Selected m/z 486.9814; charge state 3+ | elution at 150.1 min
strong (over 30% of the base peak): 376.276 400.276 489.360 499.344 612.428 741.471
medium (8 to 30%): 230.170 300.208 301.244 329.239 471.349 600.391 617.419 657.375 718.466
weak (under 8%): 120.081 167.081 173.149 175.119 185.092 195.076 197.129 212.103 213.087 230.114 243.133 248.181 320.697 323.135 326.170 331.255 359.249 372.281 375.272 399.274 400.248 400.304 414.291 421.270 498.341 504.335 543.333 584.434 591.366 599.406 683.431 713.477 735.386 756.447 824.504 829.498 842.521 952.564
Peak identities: {"b3": 499.344, "y1": 376.276, "y2": 489.360, "b2": 400.276, "b4": 612.428, "b5": 741.471, "cleaved tag": 230.170, "b1": 329.239, "y3-NH3": 600.391, "a3": 471.349, "y3": 617.419, "y4": 718.466, "a1": 301.244, "b6-H2O": 824.504, "int. TQ": 230.114, "int. TQ-H2O": 212.103, "a5": 713.477, "a2": 372.281, "a4": 584.434, "int. LE": 243.133, "b6": 842.521, "b7-H2O": 952.564, "y1-NH3": 359.249, "y3-H2O": 599.406, "y5-H2O": 829.498}
Peptide: (tmt)-VAVLETQLK(tmt) (prob. 0.99)
Mods: a TMT 6/10/11-plex tag on the N-terminus and a TMT 6/10/11-plex tag on K9; Molecular formula: C61[13C]8H121N13[15N]2O18; Error: +0.0 ppm; Intensity explained: 84%; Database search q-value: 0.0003; Protein match: KN motif and ankyrin repeat domain-containing protein 2 (KANK2, Q63ZY3); Location: 289-297; Taxon: Homo sapiens; Measured neutral mass: 1457.922 Da; Stretches of unproven order: none

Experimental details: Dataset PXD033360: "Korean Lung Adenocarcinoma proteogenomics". Derived from Homo sapiens. Sample details: material: lung tissue; clinical group: never-smoker lung adenocarcinoma without EGFR or ALK alteration; extract: tryptic peptides, high-pH reversed-phase fraction, global proteome; fraction: 14. Proteins were cut into peptides with trypsin. Spectra were recorded on Q Exactive using HCD fragmentation.